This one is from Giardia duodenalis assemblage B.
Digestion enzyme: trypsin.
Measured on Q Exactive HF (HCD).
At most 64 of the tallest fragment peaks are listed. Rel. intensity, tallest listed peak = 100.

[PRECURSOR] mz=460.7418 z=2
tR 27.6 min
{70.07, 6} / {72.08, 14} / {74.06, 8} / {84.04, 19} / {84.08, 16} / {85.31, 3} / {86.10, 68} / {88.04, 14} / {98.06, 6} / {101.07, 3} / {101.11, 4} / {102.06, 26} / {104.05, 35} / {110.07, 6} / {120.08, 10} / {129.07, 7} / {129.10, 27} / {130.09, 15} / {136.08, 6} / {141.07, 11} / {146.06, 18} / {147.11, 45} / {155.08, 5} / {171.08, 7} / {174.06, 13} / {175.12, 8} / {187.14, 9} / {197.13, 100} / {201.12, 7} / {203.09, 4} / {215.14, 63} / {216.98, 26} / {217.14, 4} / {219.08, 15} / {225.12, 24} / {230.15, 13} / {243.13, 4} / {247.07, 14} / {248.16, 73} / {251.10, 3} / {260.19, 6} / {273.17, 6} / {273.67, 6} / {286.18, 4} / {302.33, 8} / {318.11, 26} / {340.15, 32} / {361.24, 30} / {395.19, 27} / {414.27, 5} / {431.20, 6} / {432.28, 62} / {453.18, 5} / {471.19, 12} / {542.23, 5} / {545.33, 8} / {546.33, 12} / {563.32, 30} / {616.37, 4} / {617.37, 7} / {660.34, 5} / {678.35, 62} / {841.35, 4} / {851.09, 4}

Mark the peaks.
mz,ion
74.06,imm(T)
84.04,imm(E-H2O)
84.08,imm(K-NH3)
86.10,imm(L/I)
88.04,imm(D)
101.11,imm(K)
102.06,a1
104.05,imm(M)
129.10,y1-H2O
130.09,y1-NH3
147.11,y1
203.09,internal MA
215.14,a2
219.08,internal DM-CO
225.12,b2-H2O
230.15,y2-H2O
243.13,b2
247.07,internal DM
248.16,y2
286.18,internal ALT
318.11,internal DMA
340.15,b3-H2O
361.24,y3
414.27,y4-H2O
431.20,internal LDMA
432.28,y4
471.19,b4-H2O
542.23,b5-H2O
563.32,y5
660.34,y6-H2O
678.35,y6

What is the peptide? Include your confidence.
1. ELDMALTK | 0.99